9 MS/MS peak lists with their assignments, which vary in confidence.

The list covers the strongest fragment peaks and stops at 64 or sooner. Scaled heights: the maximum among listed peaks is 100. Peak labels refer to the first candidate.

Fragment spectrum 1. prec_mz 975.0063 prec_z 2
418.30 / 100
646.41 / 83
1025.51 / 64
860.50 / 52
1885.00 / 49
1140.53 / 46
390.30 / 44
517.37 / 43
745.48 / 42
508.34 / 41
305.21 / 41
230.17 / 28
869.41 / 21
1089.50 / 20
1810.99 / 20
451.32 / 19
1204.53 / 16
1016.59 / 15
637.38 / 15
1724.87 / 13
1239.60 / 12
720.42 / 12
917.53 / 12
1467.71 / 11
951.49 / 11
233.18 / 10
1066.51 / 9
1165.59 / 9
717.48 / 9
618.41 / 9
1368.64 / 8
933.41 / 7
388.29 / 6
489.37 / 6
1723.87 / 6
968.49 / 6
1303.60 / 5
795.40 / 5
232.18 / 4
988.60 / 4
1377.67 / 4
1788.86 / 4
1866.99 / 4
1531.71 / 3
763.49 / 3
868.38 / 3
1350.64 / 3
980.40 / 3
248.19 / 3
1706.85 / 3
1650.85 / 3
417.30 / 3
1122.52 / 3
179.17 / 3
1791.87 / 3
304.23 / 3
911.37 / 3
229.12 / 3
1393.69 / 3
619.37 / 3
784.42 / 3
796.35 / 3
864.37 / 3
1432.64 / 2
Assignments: [(305.21, "tag ion"), (390.30, "a1"), (418.30, "b1"), (451.32, "y1"), (618.41, "a3"), (646.41, "b3"), (717.48, "a4"), (745.48, "b4"), (860.50, "b5"), (1089.50, "y6"), (1204.53, "y7"), (1303.60, "y8"), (1531.71, "y10")]
First choice: [+304.2071]-ILDVDWC[+45.9877]TSDK[+304.2071] (probable)

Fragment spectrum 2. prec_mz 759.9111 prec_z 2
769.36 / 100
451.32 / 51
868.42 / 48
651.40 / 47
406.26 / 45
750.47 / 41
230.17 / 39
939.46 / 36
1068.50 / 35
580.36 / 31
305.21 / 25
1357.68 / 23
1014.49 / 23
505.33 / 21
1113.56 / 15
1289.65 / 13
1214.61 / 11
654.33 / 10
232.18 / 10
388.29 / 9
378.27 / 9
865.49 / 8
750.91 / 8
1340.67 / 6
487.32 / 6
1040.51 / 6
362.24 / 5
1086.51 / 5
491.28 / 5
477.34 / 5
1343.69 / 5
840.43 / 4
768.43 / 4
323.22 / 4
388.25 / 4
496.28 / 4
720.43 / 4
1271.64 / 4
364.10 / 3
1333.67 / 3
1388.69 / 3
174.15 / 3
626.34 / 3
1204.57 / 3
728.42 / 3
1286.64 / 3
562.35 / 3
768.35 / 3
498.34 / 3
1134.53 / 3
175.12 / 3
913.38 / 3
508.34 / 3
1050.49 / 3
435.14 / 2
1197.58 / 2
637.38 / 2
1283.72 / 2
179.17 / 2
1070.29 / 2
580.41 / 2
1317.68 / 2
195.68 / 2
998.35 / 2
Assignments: [(305.21, "tag ion"), (364.10, "internal VC[+45.9877]D"), (378.27, "a1"), (406.26, "b1"), (435.14, "internal C[+45.9877]DVA"), (451.32, "y1"), (477.34, "a2"), (487.32, "b2-H2O"), (505.33, "b2"), (562.35, "y2-H2O"), (580.36, "y2"), (626.34, "a3"), (651.40, "y3"), (654.33, "b3"), (750.47, "y4"), (750.91, "p-H2O 2+"), (769.36, "b4"), (840.43, "a5"), (865.49, "y5"), (868.42, "b5"), (939.46, "b6"), (1014.49, "y6"), (1040.51, "a7"), (1050.49, "b7-H2O"), (1068.50, "b7"), (1113.56, "y7")]
First choice: [+304.2071]-TVC[+45.9877]DVAEK[+304.2071] (probable)

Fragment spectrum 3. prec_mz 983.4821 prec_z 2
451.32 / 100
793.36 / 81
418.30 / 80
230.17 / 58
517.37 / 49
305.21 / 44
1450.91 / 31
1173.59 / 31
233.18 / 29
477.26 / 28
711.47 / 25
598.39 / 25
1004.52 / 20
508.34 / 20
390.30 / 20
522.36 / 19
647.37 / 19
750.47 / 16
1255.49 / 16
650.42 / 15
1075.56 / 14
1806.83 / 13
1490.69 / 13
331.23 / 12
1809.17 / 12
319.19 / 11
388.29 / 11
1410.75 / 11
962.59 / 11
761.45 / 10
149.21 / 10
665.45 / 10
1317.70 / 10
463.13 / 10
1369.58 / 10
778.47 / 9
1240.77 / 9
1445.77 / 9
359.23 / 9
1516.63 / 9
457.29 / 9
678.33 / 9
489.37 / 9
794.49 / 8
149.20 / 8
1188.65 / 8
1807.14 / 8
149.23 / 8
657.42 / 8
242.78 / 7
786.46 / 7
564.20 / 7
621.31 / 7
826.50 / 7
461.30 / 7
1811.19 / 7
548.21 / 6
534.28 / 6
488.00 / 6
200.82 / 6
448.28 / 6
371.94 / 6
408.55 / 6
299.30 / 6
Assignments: [(305.21, "tag ion"), (451.32, "y1"), (463.13, "internal DPC[+45.9877]T"), (477.26, "b2"), (534.28, "b3"), (598.39, "y2"), (621.31, "b4"), (678.33, "b5"), (711.47, "y3"), (793.36, "b6"), (826.50, "y4"), (1173.59, "y7"), (1255.49, "b10")]
First choice: [+304.2071]-GDGSGDPC[+45.9877]TDLFK[+304.2071] (probable)

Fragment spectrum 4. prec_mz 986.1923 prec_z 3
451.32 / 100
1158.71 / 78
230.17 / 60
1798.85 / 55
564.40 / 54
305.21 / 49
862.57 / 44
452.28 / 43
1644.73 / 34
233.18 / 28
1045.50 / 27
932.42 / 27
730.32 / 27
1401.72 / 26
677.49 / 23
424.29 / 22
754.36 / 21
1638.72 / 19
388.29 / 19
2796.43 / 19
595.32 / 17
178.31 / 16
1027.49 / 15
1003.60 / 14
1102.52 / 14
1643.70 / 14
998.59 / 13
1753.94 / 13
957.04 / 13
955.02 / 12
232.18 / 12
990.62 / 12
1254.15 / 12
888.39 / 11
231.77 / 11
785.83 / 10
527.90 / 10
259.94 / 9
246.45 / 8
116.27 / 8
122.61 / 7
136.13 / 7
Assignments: [(305.21, "tag ion"), (424.29, "a1"), (451.32, "y1"), (452.28, "b1"), (564.40, "y2"), (595.32, "internal PAQGQL"), (677.49, "y3"), (730.32, "b3"), (754.36, "internal GC[+45.9877]K[+304.2071]D"), (862.57, "y5"), (932.42, "b5"), (990.62, "y6"), (1027.49, "b6-H2O"), (1045.50, "b6"), (1102.52, "b7"), (1158.71, "y8"), (1798.85, "b10")]
First choice: [+304.2071]-FC[+45.9877]ETTIGC[+45.9877]K[+304.2071]DPAQGQLLK[+304.2071] (probable)

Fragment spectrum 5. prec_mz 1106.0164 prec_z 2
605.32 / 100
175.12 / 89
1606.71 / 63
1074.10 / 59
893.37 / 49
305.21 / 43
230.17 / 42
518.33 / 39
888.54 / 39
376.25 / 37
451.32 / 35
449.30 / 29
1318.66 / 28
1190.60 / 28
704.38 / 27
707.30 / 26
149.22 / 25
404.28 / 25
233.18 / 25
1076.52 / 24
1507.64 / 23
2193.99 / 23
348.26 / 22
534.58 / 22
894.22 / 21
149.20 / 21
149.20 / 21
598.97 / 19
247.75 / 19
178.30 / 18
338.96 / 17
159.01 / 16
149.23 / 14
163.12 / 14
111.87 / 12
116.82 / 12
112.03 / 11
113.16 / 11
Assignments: [(175.12, "y1"), (305.21, "tag ion"), (348.26, "a1"), (376.25, "b1"), (605.32, "b3"), (704.38, "b4"), (707.30, "y6"), (893.37, "y7"), (1076.52, "b8"), (1318.66, "b10"), (1507.64, "y13"), (1606.71, "y14")]
First choice: [TMTpro]-ANDVNSNGIEWSSENDR (probable)

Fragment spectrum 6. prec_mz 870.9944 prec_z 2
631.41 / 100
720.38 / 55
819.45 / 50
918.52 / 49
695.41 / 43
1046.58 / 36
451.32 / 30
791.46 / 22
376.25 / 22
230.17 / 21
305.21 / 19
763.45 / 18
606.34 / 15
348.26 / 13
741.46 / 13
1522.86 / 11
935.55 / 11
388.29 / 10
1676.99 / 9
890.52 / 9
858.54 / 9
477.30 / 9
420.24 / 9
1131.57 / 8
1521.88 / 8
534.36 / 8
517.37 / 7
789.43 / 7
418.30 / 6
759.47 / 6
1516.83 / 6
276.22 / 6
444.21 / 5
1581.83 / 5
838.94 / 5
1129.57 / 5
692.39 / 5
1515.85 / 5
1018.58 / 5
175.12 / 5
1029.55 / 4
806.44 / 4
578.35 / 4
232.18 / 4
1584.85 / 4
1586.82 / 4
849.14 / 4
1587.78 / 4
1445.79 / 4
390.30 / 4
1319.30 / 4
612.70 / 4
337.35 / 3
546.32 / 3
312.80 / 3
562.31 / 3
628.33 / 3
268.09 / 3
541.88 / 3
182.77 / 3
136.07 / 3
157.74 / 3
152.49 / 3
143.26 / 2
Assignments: [(305.21, "tag ion"), (348.26, "a1"), (376.25, "b1"), (444.21, "internal TENV"), (451.32, "y1"), (477.30, "b2"), (534.36, "y2-CH4SO"), (578.35, "a3"), (606.34, "b3"), (631.41, "y3-CH4SO"), (692.39, "a4"), (695.41, "y3"), (720.38, "b4"), (759.47, "y4-CH4SO"), (791.46, "a5"), (806.44, "y4-NH3"), (819.45, "b5"), (858.54, "y5-CH4SO"), (890.52, "a6"), (918.52, "b6"), (1018.58, "a7"), (1029.55, "b7-NH3"), (1046.58, "b7")]
First choice: [TMTpro]-ATENVVQPM[Oxidation]K[TMTpro] (secure)

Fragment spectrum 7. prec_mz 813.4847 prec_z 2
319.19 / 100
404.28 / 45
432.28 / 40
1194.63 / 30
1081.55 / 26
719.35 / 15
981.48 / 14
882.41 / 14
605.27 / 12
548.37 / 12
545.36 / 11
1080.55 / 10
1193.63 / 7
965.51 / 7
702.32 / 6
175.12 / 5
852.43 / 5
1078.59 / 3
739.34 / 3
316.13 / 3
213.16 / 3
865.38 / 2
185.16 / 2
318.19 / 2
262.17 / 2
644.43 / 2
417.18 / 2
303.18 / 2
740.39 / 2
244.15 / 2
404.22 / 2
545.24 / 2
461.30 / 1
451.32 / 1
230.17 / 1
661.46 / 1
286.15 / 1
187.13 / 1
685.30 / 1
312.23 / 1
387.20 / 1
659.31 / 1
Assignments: [(451.32, "y1"), (461.30, "b2"), (548.37, "y2"), (644.43, "y3-NH3"), (661.46, "y3"), (739.34, "b4"), (852.43, "b5"), (965.51, "b6"), (1078.59, "b7")]
First choice: [+304.2071]-GVC[+45.9877]ELLIPK[+304.2071] (favoured); else [+304.2071]-VGC[+45.9877]ELLIPK[+304.2071] (outside chance)

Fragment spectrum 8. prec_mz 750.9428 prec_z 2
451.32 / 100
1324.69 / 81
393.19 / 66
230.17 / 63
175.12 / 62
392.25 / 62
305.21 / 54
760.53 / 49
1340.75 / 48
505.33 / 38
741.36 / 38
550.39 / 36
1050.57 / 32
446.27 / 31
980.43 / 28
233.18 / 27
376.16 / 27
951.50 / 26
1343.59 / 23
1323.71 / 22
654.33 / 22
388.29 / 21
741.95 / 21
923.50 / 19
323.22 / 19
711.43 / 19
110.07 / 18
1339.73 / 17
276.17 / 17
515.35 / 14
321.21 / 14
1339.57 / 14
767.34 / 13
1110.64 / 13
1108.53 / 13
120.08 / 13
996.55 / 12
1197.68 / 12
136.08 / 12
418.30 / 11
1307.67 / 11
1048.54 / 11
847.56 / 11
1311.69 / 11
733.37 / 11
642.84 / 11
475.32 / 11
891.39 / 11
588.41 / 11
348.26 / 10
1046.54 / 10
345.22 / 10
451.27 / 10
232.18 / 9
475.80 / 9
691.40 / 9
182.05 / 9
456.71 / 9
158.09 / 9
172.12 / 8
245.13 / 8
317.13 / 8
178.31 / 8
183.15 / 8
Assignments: [(305.21, "tag ion"), (392.25, "b1"), (451.32, "y1"), (505.33, "b2"), (550.39, "y2"), (654.33, "b3"), (741.36, "b4"), (760.53, "y4"), (847.56, "y5"), (923.50, "a6"), (951.50, "b6"), (996.55, "y6"), (1050.57, "b7")]
First choice: [+304.2071]-SIC[+45.9877]SPLVK[+304.2071] (probable)

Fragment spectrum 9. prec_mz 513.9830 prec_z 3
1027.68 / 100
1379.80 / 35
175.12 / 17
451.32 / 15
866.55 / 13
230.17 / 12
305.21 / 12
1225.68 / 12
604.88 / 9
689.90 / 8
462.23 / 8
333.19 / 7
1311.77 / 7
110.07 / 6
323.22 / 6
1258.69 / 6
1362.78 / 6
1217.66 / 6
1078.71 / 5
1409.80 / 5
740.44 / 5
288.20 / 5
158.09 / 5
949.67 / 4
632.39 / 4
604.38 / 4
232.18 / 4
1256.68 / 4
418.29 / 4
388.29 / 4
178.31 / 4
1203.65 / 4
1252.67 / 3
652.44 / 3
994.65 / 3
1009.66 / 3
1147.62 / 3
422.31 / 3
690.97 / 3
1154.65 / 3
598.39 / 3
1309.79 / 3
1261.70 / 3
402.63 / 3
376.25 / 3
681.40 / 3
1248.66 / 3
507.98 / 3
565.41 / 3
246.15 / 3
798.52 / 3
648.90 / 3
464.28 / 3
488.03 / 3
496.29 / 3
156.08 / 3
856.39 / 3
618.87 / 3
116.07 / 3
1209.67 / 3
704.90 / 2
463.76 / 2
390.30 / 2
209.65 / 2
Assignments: [(158.09, "y1-NH3"), (175.12, "y1"), (246.15, "y2"), (305.21, "tag ion"), (333.19, "y3"), (390.30, "a1"), (418.29, "b1"), (462.23, "y4"), (507.98, "p-H2O 3+"), (604.38, "b5 2+"), (949.67, "b3"), (1078.71, "b4")]
First choice: [TMTpro]-LVK[TMTpro]EESAR (probable)

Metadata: Sample species: Mus musculus. The proteins were cleaved with trypsin. The mass spectrometer was Orbitrap Fusion Lumos.